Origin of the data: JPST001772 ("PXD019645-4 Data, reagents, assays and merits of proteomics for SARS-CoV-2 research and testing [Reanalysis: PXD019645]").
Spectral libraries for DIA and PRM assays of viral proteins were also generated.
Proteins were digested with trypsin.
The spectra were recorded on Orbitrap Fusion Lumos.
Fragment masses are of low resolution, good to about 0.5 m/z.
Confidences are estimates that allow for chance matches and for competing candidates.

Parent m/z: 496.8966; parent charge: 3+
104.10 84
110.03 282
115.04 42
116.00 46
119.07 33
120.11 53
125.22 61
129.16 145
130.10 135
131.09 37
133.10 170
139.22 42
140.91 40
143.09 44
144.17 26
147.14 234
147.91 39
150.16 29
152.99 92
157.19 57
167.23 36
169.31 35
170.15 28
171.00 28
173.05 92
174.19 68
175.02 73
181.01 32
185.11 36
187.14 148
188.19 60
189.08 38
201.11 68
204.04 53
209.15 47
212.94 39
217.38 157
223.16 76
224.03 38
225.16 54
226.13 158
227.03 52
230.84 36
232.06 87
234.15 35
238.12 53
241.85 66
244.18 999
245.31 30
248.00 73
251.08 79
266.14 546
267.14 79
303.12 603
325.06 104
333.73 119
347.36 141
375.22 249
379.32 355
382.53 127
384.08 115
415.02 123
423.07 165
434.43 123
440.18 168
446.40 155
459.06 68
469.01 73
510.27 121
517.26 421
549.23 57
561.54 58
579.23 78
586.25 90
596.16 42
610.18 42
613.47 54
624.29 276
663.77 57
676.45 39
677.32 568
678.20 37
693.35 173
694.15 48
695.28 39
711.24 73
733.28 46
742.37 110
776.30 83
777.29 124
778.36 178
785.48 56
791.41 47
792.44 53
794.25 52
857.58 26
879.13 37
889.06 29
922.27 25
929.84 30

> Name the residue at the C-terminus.
It is lysine (K).

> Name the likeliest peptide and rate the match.
GAHIMNSTC[Carbamidomethyl]AAMPK
Chance of being right: 99%

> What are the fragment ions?
104.10 = imm. M, 110.03 = imm. H, 129.16 = b2+ or y1-H2O+, 147.14 = y1+, 226.13 = y2-H2O+, 238.12 = a3+, 244.18 = y2+, 266.14 = b3+, 347.36 = b7-H2O++, 375.22 = y3+, 379.32 = b4+, 446.40 = y4+, 510.27 = b5+, 517.26 = y5+, 624.29 = b6+, 677.32 = y6+, 678.20 = y6+ M+1, 693.35 = b7-H2O+, 694.15 = b7-H2O+ M+1, 778.36 = y7+

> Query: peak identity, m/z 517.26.
For m/z 517.26, the assignment is y5+: the last 5 residues (AAMPK), charge 1+.